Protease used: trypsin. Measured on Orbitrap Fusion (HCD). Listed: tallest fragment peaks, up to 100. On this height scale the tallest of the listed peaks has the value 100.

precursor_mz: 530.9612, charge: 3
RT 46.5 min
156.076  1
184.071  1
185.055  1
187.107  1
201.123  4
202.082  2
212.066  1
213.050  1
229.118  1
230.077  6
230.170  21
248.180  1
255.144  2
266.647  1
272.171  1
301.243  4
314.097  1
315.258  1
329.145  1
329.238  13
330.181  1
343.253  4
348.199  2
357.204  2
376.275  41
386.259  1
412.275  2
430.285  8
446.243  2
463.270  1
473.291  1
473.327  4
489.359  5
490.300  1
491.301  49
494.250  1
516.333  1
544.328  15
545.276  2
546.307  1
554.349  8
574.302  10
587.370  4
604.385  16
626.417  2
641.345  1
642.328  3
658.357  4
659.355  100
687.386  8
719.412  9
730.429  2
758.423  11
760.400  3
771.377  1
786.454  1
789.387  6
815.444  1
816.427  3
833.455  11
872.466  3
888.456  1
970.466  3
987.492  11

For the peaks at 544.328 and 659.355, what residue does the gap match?
The residue mass of aspartate (D) is 115.027, which matches the gap of 115.027.

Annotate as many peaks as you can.
376.275 -> y(1)+, 491.301 -> y(2)+, 604.385 -> y(3)+, 719.412 -> y(4)+, 833.455 -> y(5)+, 329.238 -> b(1)+, 430.285 -> b(2)+, 544.328 -> b(3)+, 659.355 -> b(4)+, 758.423 -> b(5)+, 872.466 -> b(6)+, 987.492 -> b(7)+, 473.291 -> y(2)-H2O+, 815.444 -> y(5)-H2O+, 816.427 -> y(5)-NH3+, 412.275 -> b(2)-H2O+, 641.345 -> b(4)-H2O+, 642.328 -> b(4)-NH3+, 970.466 -> b(7)-NH3+, 301.243 -> a(1)+, 516.333 -> a(3)+, 730.429 -> a(5)+, 201.123 -> internal DL-CO, 202.082 -> internal ND-CO, 229.118 -> internal DL, 230.077 -> internal ND, 329.145 -> internal NDV, 230.170 -> whole tag

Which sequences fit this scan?
[TMT6plex]-VTNDVNDLDK[TMT6plex], probability 99%

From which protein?
Unextended protein (uex, A0A0B7P9G0), residues 350 to 359.

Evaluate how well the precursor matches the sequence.
Error -3.1 ppm vs. calculated m/z 530.9628.

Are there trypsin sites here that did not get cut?
Missed sites: 0.